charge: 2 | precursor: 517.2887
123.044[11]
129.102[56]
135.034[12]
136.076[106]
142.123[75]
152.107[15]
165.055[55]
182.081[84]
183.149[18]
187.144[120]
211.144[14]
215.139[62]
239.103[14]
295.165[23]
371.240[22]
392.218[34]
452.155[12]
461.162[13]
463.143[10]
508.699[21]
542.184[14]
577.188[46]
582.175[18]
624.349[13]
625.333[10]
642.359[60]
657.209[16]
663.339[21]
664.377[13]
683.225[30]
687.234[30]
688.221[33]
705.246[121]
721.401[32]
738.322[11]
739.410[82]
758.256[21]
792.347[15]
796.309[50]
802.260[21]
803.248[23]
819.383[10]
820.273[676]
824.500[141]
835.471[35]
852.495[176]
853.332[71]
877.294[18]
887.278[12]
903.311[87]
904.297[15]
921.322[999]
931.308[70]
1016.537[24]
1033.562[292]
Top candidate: KKNPSSPLY
Est. probability: 99%
Modified residues: none
Molecular formula: C47H76N12O14
Calculated mass: 1032.5604 Da
Cleavages seen: 4 of 8
Protein match: Ribosome biogenesis protein NSA2 homolog (NSA2, O95478)
Location: 200-208
Observed mass: 1032.563 Da
Identified fragments:
| m/z | ion |
|---|---|
| 136.076 | Imm-Y |
| 182.081 | y1 |
| 295.165 | y2 |
| 371.240 | b3 |
| 392.218 | y3 |
| 624.349 | b6-18 |
| 625.333 | b6-17 |
| 642.359 | b6 |
| 663.339 | y6 |
| 721.401 | b7-18 |
| 739.410 | b7 |
| 824.500 | a8 |
| 835.471 | b8-17 |
| 852.495 | b8 |
| 1033.562 | precursor |

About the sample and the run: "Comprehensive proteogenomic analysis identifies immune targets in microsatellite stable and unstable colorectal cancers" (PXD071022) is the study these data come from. The sample was prepared from Homo sapiens. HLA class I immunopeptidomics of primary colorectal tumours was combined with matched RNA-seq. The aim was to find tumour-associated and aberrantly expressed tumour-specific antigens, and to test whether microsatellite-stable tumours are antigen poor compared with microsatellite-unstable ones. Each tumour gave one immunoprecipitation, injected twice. Experimental condition: material: primary tumor tissue (colon); clinical group: colorectal adenocarcinoma; extract: HLA class I peptides (W6/32 immunoprecipitation). Enzyme: none (no digestion step). The peptides were measured on Orbitrap Ascend.